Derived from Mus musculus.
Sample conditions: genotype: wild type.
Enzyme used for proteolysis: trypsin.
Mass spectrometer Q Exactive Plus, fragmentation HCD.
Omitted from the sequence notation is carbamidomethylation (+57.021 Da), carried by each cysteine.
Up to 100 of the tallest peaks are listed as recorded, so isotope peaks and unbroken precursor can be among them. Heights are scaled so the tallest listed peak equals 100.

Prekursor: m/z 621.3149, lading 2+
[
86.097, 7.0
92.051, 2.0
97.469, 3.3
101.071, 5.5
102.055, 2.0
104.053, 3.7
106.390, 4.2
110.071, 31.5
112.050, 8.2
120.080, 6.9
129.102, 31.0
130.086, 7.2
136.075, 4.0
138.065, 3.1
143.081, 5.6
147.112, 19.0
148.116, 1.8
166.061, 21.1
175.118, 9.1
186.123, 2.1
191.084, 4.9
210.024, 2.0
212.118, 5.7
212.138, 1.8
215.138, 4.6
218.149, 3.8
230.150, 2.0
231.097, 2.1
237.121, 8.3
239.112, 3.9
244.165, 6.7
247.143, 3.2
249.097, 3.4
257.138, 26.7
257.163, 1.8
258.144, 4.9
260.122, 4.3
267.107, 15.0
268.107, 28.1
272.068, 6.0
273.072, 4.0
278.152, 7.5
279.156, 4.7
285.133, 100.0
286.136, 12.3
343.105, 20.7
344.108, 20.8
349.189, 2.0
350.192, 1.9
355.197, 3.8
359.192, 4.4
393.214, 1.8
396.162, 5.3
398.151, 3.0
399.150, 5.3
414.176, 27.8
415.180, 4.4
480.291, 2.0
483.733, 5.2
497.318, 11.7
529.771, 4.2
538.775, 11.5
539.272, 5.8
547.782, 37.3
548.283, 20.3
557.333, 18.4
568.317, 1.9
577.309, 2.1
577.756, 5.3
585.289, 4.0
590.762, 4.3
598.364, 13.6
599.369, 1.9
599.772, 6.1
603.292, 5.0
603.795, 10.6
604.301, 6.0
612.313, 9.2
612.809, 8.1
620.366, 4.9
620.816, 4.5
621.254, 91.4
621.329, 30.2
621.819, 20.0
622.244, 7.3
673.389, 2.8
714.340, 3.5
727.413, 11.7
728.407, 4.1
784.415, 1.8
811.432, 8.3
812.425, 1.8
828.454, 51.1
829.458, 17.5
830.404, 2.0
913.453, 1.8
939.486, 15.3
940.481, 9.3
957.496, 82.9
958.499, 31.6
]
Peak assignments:
m/z 147.112: y1 +K
m/z 244.165: y2 +P
m/z 497.318: y4 +PR
m/z 598.364: y5 +T
m/z 727.413: y6 +E
m/z 828.454: y7 +T
m/z 957.496: y8 +E
m/z 547.782: y9^2+ +H
m/z 285.133: b2 +FH
m/z 414.176: b3 +E
m/z 129.102: y1-18
m/z 130.086: y1-17
m/z 480.291: y4-17
m/z 811.432: y7-17
m/z 939.486: y8-18
m/z 538.775: y9-18^2+
m/z 396.162: b3-18
m/z 257.138: a2
m/z 612.313: precursor-18^2+
m/z 231.097: int ET
m/z 239.112: int HE-28
m/z 249.097: int HE-18
m/z 267.107: int HE
m/z 102.055: imm. E
m/z 110.071: imm. H
m/z 120.080: imm. F
m/z 148.116: y1 iso1
m/z 258.144: a2 iso1
m/z 286.136: b2 iso1
m/z 415.180: b3 iso1
m/z 539.272: y9-18^2+ iso1
m/z 548.283: y9^2+ iso1
m/z 599.369: y5 iso1
m/z 612.809: precursor-18^2+ iso1
m/z 829.458: y7 iso1
m/z 940.481: y8-18 iso1
m/z 958.499: y8 iso1
Best match: FHETETPRPK (prob. 99%)
Mass error: -3.9 ppm | Explained intensity: 58% | Backbone bonds with an ion: 8 of 9 | Protein match: NADH dehydrogenase [ubiquinone] 1 alpha subcomplex subunit 6 (Ndufa6, Q9CQZ5) | Protein positions: 110-119 | Neutral mass: 1240.615 Da | Cleavage: one end was not made by the enzyme